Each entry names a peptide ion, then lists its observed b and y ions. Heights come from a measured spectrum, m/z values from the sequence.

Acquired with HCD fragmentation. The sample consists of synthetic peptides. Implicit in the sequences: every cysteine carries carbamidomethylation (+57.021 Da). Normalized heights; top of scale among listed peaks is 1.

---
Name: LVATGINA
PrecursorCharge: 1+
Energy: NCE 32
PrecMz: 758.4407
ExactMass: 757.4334
Mz: [204.098,213.160,284.197,317.182,385.245,442.266,475.251,546.288,555.350]
ab: [1.00,0.79,0.58,0.13,0.36,0.76,0.25,0.19,0.13]
assignment: ["y2","b2","b3","y3","b4","b5","y5","y6","b6"]

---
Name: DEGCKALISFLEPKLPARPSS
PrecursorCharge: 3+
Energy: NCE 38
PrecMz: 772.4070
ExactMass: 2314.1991
Mz: [106.050,245.077,290.135,302.098,462.129,476.782,517.273,590.224,614.326,661.261,671.380,714.896,727.410,771.438,774.345,855.505,863.499,887.429,927.546,952.557,974.461,1081.600,1121.530,1194.684,1428.785]
ab: [0.06,0.23,0.06,0.07,0.06,0.09,0.04,0.05,1.00,0.15,0.04,0.06,0.43,0.05,0.16,0.15,0.05,0.09,0.04,0.90,0.07,0.14,0.06,0.08,0.05]
assignment: ["y1","b2","y3","b3","b4","y9^2+","y5","b5","y6","b6","y12^2+","y13^2+","y7","y14^2+","b7","y8","y16^2+","b8","y17^2+","y9","b9","y10","b10","y11","y13"]

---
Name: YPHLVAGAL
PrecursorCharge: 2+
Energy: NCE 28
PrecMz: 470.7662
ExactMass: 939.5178
Mz: [132.102,203.139,260.160,261.123,331.198,369.700,398.182,405.219,511.266,610.335,681.372,738.393,777.462,809.430]
ab: [1.00,0.25,0.04,0.01,0.03,0.02,0.07,0.02,0.12,0.15,0.15,0.46,0.02,0.72]
assignment: ["y1","y2","y3","b2","y4","b7^2+","b3","b8^2+","b4","b5","b6","b7","y8","b8"]

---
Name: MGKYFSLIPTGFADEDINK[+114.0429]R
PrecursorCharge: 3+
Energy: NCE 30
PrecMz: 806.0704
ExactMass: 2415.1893
Mz: [175.119,317.164,417.257,480.228,531.300,537.762,611.297,627.296,639.807,644.384,690.331,714.328,738.857,759.411,795.400,827.412,888.453,895.458,940.496,1003.480,1074.517,1195.618,1221.586,1278.607,1379.655,1476.708]
ab: [0.09,0.07,0.06,0.10,0.21,0.04,0.04,0.08,0.07,0.18,0.07,0.09,1.00,0.24,0.09,0.36,0.23,0.05,0.49,0.41,0.35,0.03,0.10,0.15,0.07,0.21]
assignment: ["y1","b3","y2","b4","y3","y8^2+","y9^2+","b5","y10^2+","y4","y11^2+","b6","y12^2+","y5","y13^2+","b7","y6","y15^2+","b8","y7","y8","b11","y9","y10","y11","y12"]

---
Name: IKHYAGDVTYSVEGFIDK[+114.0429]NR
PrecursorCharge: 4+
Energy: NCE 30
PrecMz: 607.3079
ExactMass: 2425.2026
Mz: [175.119,242.186,266.154,289.162,379.245,380.209,393.201,442.735,453.743,481.241,482.254,493.259,531.300,546.775,574.790,596.309,618.306,639.826,646.327,667.841,670.367,721.357,732.362,759.411,760.873,771.881,785.394,834.407,884.462,906.479,963.501,985.510,1092.543,1148.573,1278.644]
ab: [0.05,0.03,0.03,0.13,0.03,0.14,0.15,0.13,0.04,0.03,0.05,0.15,0.24,0.09,0.13,0.08,0.25,0.10,1.00,0.11,0.04,0.11,0.09,0.56,0.28,0.06,0.16,0.11,0.15,0.16,0.44,0.13,0.23,0.04,0.06]
assignment: ["y1","b2","y3^2+","y2","b3","y5^2+","b7^2+","b8^2+","y6^2+","y11^3+","y7^2+","b9^2+","y3","y8^2+","b10^2+","y9^2+","b11^2+","y10^2+","y4","b12^2+","b6","y11^2+","b13^2+","y5","b14^2+","y12^2+","b7","b15^2+","b8","y6","y7","b9","y8","b10","y10"]